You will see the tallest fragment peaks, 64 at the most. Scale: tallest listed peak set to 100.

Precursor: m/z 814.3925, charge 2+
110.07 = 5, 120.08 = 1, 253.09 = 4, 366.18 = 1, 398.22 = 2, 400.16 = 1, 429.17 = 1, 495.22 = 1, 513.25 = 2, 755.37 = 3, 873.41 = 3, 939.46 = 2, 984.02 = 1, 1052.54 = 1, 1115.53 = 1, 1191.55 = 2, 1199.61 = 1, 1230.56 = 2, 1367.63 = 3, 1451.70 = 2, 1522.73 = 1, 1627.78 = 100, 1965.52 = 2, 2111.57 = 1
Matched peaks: 1627.78 = prec; 110.07 = Imm-H; 1367.63 = y12; 873.41 = y8; 755.37 = b6; 513.25 = b4; 398.22 = b3; 1451.70 = b12; 1230.56 = y11; 939.46 = b8; 366.18 = LHD internal; 1522.73 = b13; 429.17 = y4; 495.22 = HDIE internal; 1052.54 = b9; 120.08 = Imm-F; 400.16 = FHD internal; 1199.61 = b10; 1115.53 = y10
Sequence: FLHDIEPSIFHDAS
Reliability: very strong, 99%
Runners-up: none
PTMs: none; Error: +1.6 ppm; Matched intensity: 93%; Protein match: Solute carrier family 45 member 4 (SLC45A4, Q5BKX6); Protein positions: 326-339

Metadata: The sample derives from Homo sapiens. The samples were not digested with a protease. The spectra were recorded on Orbitrap Fusion.